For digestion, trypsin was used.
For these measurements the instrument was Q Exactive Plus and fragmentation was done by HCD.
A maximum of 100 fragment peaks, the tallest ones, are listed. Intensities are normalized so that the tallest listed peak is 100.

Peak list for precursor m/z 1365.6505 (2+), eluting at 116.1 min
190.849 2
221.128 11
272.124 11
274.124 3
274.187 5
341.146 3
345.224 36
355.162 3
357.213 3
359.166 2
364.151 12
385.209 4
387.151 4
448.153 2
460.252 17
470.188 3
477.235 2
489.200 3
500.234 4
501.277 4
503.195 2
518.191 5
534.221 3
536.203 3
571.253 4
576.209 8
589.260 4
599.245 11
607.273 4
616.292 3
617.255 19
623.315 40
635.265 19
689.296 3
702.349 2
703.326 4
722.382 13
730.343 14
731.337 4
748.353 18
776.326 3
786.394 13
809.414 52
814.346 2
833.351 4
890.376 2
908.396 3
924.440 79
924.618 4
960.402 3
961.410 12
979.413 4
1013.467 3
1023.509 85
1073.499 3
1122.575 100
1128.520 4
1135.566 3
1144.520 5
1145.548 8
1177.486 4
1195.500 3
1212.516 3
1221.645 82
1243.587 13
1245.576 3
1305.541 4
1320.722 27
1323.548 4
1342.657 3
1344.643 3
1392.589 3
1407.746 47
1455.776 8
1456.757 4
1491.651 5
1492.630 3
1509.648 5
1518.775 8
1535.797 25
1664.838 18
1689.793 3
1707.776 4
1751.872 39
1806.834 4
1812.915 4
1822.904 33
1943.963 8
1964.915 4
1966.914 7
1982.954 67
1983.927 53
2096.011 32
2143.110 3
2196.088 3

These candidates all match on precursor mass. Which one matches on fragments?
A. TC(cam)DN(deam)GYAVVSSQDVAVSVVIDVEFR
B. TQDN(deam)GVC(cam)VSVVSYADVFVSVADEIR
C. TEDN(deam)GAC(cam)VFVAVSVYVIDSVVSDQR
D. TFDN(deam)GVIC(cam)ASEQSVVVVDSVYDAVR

The answer is D. Ion matches (b and y): 0 for A, 0 for B, 1 for C and 29 for D.

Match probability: 0.95
Annotation: y10 (1122.58); y9 (1023.51); y11 (1221.65); y8 (924.44); y18 (1982.95); y7 (809.41); y13 (1407.75); y5 (623.32); y16 (1751.87); y3 (345.22); y17 (1822.90); y19 (2096.01); y12 (1320.72); y14 (1535.80); b6 (635.27); b6-H2O (617.26); y15 (1664.84); b7 (748.35); y4 (460.25); b7-H2O (730.34); y6 (722.38); b3 (364.15); b9-H2O (961.41); internal N(deam)GV (272.12); a2 (221.13); y14-NH3 (1518.78); y2 (274.19); b14-H2O (1491.65); b5-H2O (518.19); b14 (1509.65); a6 (607.27); internal DN(deam)GV (387.15); b9 (979.41); b16 (1707.78); b12 (1323.55); y18-H2O (1964.92); internal N(deam)GVI (385.21); b17 (1806.83); b7-NH3 (731.34); b12-H2O (1305.54); b11-H2O (1177.49); b16-H2O (1689.79); b8 (908.40); b14-NH3 (1492.63); internal IC(cam) (274.12); b13-H2O (1392.59); b5 (536.20); b11 (1195.50); b8-H2O (890.38)